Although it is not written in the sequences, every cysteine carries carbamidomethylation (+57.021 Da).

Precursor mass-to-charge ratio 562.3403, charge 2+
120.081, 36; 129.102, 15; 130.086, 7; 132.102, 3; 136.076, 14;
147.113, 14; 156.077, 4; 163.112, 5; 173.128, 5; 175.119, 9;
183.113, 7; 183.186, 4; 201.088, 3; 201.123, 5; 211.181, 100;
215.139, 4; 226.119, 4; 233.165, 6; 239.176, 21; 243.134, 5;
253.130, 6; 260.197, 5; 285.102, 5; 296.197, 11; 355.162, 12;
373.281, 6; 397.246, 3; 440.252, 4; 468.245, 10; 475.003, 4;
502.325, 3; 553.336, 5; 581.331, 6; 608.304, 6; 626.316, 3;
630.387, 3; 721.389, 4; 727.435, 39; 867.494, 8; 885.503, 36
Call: [Delta:H(2)C(2)]-LVGTPGAELLK
Assignment confidence: more likely than not, 80%
Marked peaks:
129.102: y1-H2O+
130.086: y1-NH3+
147.113: y1+
201.088: internal-AE
211.181: a2+
215.139: internal-EL-CO
226.119: internal-PGA
239.176: b2+
243.134: internal-EL
260.197: y2+
296.197: b3+
355.162: internal-PGAE
373.281: y3+
397.246: b4+
468.245: internal-PGAEL
502.325: y4+
553.336: precursor-H2O++
581.331: internal-PGAELL
630.387: y6+
727.435: y7+
867.494: y9-H2O+
885.503: y9+

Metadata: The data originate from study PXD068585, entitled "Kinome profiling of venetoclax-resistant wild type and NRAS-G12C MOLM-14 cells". Sample organism: Homo sapiens. The sample: strain: MOLM-14; material: cells; genotype: NRAS G12C; extract: multiplexed kinase inhibitor bead enrichment. Protein cleavage by trypsin. Fragmentation by HCD; spectra measured on Q Exactive HF.